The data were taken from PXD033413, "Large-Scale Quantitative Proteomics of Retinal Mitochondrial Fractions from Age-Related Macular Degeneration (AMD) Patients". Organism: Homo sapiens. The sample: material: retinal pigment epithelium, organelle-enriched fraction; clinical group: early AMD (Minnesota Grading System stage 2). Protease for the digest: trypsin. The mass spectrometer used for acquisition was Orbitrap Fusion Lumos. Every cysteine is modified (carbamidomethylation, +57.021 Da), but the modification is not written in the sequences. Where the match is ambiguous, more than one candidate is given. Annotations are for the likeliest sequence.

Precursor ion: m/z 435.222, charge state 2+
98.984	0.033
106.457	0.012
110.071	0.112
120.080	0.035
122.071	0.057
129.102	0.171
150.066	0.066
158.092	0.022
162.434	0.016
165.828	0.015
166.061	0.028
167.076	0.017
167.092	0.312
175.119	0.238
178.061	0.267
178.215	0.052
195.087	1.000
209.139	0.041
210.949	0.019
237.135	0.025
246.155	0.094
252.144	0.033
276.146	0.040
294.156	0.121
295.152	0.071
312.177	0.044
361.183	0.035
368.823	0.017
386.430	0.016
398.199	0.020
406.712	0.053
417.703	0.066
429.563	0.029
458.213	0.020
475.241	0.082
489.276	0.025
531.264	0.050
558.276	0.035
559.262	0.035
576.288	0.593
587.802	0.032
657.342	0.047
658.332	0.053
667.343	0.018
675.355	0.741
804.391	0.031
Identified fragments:
y1 +R: 175.119
y2 +H: 312.177
y3 +Y: 475.241
y4 +T: 576.288
y5 +V: 675.355
y6 2+ +H: 406.712
b2 +GH: 195.087
b3 +V: 294.156
y1-NH3: 158.092
y2-NH3: 295.152
y3-NH3: 458.213
y4-H2O: 558.276
y4-NH3: 559.262
y5-H2O: 657.342
y5-NH3: 658.332
y6-NH3 2+: 398.199
b3-H2O: 276.146
a2: 167.092
internal HV-CO: 209.139
internal HV: 237.135
imm(H): 110.071
Top candidate: GHVTYHR
Assignment confidence: 99%
Modifications: none; Cleavages seen: 6 of 6; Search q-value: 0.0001; Taxon: Homo sapiens; Order not fixed by the main ion series: none